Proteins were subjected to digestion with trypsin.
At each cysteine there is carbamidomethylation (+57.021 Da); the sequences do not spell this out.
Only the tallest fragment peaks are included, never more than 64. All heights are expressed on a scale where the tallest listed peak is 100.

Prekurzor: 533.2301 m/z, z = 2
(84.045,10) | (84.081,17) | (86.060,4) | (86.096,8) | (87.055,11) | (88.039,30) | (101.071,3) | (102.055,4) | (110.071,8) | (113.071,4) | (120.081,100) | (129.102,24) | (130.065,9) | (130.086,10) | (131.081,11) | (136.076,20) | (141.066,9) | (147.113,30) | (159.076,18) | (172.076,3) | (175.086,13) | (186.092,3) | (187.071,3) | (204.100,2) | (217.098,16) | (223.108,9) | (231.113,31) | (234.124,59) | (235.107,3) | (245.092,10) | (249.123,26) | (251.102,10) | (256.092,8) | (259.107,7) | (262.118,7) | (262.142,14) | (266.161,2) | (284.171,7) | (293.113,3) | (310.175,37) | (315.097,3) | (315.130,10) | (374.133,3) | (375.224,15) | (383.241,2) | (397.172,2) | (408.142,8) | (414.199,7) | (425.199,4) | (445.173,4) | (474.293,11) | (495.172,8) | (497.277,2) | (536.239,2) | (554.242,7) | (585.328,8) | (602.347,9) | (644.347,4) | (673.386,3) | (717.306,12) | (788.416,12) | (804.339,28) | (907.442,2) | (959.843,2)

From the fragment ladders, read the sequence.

Precursor m/z 533.2301 at 2+ works out to 1064.446 Da neutral mass.

y series, C-terminal residue first, counted from water plus a proton (19.018):
y1 147.113: +128.095 = K
y2 310.175: +163.062 = Y
y3 425.199: +115.024 = D
y4 554.242: +129.043 = E
y5 717.306: +163.064 = Y
y6 804.339: +87.033 = S
From the last y ion to the intact peptide (MH+): 261.11 = a gap consistent with F + N

These singly charged ions give only part of the sequence: (261.11 Da)SYEDYK.

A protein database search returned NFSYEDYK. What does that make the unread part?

261.11 Da is NF, whose residues add up to 261.111.
Whole peptide: calculated 1064.445 Da, measured 1064.446.

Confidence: very high, 99%
Interpreted peaks:
84.045,immonium E-H2O
84.081,immonium K-NH3
87.055,a(1)
88.039,immonium D
102.055,immonium E
120.081,immonium F
129.102,y(1)-H2O
130.086,y(1)-NH3
136.076,immonium Y
147.113,y(1)
217.098,int(FS-H2O)
223.108,int(SY-CO)
234.124,a(2)
235.107,int(FS)
245.092,b(2)-NH3
251.102,int(SY)
262.118,b(2)
293.113,int(YE)
310.175,y(2)
425.199,y(3)
495.172,int(SYED)
536.239,y(4)-H2O
554.242,y(4)
717.306,y(5)
804.339,y(6)